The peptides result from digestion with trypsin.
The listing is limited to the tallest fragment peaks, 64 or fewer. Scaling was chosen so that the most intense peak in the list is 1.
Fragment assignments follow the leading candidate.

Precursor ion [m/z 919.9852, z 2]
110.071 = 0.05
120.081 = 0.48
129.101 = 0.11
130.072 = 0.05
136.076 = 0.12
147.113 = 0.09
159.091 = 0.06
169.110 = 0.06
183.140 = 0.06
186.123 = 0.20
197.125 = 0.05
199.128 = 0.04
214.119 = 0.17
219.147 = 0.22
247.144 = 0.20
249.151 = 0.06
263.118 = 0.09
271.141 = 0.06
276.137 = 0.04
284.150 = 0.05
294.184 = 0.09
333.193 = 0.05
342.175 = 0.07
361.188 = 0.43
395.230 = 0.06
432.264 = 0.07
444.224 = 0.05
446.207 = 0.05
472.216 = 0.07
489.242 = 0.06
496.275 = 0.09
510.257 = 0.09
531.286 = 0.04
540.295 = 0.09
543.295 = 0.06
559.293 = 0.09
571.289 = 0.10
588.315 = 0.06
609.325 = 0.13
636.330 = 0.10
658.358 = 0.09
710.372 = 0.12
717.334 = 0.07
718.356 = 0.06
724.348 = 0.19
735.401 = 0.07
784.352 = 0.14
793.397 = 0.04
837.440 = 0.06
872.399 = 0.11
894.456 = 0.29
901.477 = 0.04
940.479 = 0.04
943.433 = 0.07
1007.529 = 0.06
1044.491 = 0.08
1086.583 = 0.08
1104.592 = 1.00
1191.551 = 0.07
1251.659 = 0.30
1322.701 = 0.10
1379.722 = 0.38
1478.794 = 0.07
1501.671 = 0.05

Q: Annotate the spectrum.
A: 1104.592 = y10; 120.081 = immonium F; 361.188 = b3; 1379.722 = y13; 1251.659 = y11; 894.456 = y8; 219.147 = a2; 247.144 = b2; 186.123 = internal VN-CO; 724.348 = y6; 214.119 = internal VN; 609.325 = y5; 129.101 = y1-H2O; 1322.701 = y12; 571.289 = b6-NH3; 496.275 = internal PIGID; 510.257 = y4; 294.184 = y2; 147.113 = y1; 1086.583 = y10-H2O; 342.175 = internal NVGA; 1478.794 = y14; 718.356 = b7-NH3; 271.141 = internal NVG; 395.230 = y3; 588.315 = b6; 837.440 = y7; 333.193 = a3; 276.137 = internal GAF

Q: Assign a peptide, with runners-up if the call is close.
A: FVNVGAFPIGIDVDTFK
Confidence: 0.99

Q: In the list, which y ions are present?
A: y1, y2, y3, y4, y5, y6, y7, y8, y10, y11, y12, y13 and y14.